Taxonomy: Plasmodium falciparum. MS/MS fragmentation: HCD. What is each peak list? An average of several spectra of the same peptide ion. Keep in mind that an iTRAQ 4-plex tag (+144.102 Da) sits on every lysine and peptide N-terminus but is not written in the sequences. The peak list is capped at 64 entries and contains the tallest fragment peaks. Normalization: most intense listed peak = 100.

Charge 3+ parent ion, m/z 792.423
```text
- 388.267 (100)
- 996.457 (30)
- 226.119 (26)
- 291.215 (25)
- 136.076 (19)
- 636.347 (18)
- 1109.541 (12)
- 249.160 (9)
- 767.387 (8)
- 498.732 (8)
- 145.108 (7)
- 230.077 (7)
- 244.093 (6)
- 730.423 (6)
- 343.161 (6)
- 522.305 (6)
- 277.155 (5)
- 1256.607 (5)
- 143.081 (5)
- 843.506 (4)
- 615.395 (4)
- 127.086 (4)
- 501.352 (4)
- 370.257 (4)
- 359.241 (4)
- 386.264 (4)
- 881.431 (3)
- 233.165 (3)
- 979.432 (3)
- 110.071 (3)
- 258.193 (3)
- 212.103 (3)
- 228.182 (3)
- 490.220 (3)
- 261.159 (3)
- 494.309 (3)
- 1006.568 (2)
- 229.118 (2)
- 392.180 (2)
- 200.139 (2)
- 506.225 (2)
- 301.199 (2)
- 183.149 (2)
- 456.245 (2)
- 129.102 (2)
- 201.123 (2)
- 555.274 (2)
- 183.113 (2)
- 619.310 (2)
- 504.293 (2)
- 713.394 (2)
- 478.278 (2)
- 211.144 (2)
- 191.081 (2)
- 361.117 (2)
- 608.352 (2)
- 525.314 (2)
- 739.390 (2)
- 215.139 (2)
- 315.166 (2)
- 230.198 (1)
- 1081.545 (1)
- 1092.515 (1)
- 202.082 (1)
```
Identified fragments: y(1) +K (291.215), y(2) +P (388.267), y(3) +I (501.352), y(4) +N (615.395), y(5) +D (730.423), y(6) +I (843.506), y(7) +Y (1006.568), b(1) +I (258.193), b(2) +T (359.241), b(3) +Y (522.305), b(4) +N (636.347), b(5) +M (767.387), b(6) +N (881.431), b(7) +D (996.457), b(8) +L (1109.541), b(9) +F (1256.607), y(2)-H2O (370.257), y(5)-NH3 (713.394), b(3)-H2O (504.293), b(7)-NH3 (979.432), b(8)-NH3 (1092.515), a(1) (230.198), a(3) (494.309), a(4) (608.352), a(5) (739.390), a(8) (1081.545), int(IP-CO) (183.149), int(DL-CO) (201.123), int(ND-CO) (202.082), int(IP) (211.144), int(DL) (229.118), int(ND) (230.077), int(LF-CO) (233.165), int(LY-CO) (249.160), int(LF) (261.159), int(LY) (277.155), int(NDL) (343.161), int(MND) (361.117), int(YID) (392.180), int(IDNI) (456.245), int(YIDN) (506.225), imm Y (136.076), intact tag (145.108)
Call: ITYNMNDLFLYIDNIPK [99%]
Mods: only the fixed ones | Formula: C105[13C]6H171N23[15N]2O30S | Calculated monoisotopic mass: 2374.2486 Da | Explained intensity: 80% | Backbone bonds with an ion: 16 of 16